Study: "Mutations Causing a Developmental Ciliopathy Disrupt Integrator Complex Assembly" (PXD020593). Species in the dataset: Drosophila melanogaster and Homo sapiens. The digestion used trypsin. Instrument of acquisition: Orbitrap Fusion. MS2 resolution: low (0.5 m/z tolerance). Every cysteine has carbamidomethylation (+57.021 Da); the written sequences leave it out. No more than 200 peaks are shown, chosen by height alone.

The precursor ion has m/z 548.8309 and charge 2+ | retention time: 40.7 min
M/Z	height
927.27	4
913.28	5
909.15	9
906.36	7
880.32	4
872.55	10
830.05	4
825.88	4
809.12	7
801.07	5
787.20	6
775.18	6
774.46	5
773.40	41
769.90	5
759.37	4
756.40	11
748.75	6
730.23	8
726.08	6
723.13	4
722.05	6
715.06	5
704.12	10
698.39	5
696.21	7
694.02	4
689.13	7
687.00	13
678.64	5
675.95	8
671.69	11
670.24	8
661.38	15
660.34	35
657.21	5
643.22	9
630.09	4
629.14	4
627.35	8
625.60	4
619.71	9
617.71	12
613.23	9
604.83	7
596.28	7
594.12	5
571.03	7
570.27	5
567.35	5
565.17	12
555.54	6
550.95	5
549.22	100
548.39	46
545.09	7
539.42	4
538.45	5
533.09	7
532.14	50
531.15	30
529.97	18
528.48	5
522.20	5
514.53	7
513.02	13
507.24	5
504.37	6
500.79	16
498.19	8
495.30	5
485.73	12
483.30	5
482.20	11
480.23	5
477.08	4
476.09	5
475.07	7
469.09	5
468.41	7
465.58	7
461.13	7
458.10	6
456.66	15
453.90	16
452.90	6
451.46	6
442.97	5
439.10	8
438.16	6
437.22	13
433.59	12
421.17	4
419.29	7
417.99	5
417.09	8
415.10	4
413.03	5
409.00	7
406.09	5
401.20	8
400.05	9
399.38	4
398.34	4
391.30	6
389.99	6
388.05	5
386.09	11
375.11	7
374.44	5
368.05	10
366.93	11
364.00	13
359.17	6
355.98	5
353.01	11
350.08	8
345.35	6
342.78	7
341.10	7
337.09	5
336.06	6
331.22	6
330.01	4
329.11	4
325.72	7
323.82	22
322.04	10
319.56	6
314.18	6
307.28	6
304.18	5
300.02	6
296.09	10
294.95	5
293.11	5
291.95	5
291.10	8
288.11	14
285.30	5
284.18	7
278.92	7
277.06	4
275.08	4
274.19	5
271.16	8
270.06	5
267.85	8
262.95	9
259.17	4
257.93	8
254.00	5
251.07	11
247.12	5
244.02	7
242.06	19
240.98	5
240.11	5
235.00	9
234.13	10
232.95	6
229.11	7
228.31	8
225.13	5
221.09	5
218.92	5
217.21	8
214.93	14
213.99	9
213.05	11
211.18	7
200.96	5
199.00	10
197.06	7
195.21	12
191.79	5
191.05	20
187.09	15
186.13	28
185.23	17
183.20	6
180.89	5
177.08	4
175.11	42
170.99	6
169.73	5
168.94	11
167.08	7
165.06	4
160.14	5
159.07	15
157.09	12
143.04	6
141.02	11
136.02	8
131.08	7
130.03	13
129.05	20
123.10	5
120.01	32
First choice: (pyro)-QLVLQMLIR, probability 99%
Elemental formula: C50H89N13O12S | Theoretical neutral mass: 1095.6474 Da | Explained intensity: 16%
Peak annotations:
- y1-H2O, 157.09
- y1, 175.11
- a2, 197.06
- b2, 225.13
- y2, 288.11
- a3, 296.09
- y3, 401.20
- b4, 437.22
- y4, 532.14
- y4 13C, 533.09
- b5, 565.17
- y5, 660.34
- y5 13C, 661.38
- b6, 696.21
- y6, 773.40
- y6 13C, 774.46
- y7, 872.55